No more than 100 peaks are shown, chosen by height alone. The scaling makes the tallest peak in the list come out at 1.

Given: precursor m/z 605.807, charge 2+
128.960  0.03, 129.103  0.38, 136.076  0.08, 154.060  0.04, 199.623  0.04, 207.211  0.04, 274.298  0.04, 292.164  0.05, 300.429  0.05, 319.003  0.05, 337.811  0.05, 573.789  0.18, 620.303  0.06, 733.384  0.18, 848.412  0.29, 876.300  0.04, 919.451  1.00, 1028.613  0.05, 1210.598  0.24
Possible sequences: {"YKADISTEQR": 0.90}
Mods: none; Chemical formula: C51H83N15O19; Calculated mass: 1209.5990 Da; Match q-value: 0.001; Observed mass: 1209.599 Da; Residues whose order the peaks leave open: Y1-K2, S6-R10
Explained peaks:
ion	m/z
imm Y	136.08
b2+	292.16
y5+	620.30
y6+	733.38
y7+	848.41
y8+	919.45

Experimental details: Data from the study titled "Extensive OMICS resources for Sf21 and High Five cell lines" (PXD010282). Species in the dataset: Spodoptera frugiperda and Trichoplusia ni. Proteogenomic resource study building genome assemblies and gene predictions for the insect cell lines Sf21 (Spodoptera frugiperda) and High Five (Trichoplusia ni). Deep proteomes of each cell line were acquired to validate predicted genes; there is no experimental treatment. Sample details: strain: High Five; material: cells; extract: tryptic peptides, high pH reversed-phase prefractionated; method: MaxQuant Andromeda peak list, HCD FTMS. Digestion was done with trypsin. Charge deconvolution was applied to those fragments whose charge was readable.